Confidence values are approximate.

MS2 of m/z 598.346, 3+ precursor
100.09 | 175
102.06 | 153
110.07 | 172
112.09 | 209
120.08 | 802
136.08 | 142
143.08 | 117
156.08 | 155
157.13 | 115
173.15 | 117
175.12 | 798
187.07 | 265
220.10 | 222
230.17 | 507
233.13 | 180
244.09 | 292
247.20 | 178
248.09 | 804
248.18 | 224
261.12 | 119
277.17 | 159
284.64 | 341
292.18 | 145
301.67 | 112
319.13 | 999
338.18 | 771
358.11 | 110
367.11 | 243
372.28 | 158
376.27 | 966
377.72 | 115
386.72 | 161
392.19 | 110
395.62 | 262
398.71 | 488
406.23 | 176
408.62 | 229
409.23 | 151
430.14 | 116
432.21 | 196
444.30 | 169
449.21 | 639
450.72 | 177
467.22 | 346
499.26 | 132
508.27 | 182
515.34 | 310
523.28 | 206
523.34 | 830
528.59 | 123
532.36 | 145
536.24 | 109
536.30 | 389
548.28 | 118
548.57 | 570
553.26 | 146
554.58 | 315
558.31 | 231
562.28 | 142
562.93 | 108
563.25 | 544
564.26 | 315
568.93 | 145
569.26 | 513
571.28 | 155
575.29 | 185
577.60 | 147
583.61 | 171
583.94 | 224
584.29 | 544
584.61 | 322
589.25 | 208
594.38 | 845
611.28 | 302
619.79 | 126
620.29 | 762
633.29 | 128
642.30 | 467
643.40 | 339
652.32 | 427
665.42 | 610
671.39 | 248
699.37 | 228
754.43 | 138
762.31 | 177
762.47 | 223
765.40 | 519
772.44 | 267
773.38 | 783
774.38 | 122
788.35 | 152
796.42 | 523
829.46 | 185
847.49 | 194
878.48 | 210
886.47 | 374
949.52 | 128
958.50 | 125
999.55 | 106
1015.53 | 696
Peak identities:
- 102.06: imm E
- 120.08: imm F
- 230.17: cleaved tag
- 376.27: y1+
- 523.34: y2+
- 558.31: b3+
- 594.38: y3+
- 643.40: a4+
- 665.42: y4+
- 671.39: b4+
- 754.43: b5-H2O+
- 772.44: b5+
- 829.46: b6+
- 958.50: b7+
- 1015.53: b8+
Best match: [TMT6plex]-AEQLTGEGLAAFK[TMT6plex] (firm, 99%)
Modified residues: a TMT 6/10/11-plex tag on the N-terminus and a TMT 6/10/11-plex tag on K13
Chemical formula: C75[13C]8H135N17[15N]2O24
Bond coverage: 10 of 12
Protein: DNA polymerase III subunit alpha (dnaE, A0A6M4XA19)
Observed mass: 1792.016 Da
Order taken from the database: A1-Q3

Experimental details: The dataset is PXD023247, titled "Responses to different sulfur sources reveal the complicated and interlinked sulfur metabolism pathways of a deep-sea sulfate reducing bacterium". This one is from Oceanidesulfovibrio marinus. Proteins were cut into peptides with trypsin. The instrument in this experiment was Q Exactive Plus; ions were fragmented by HCD.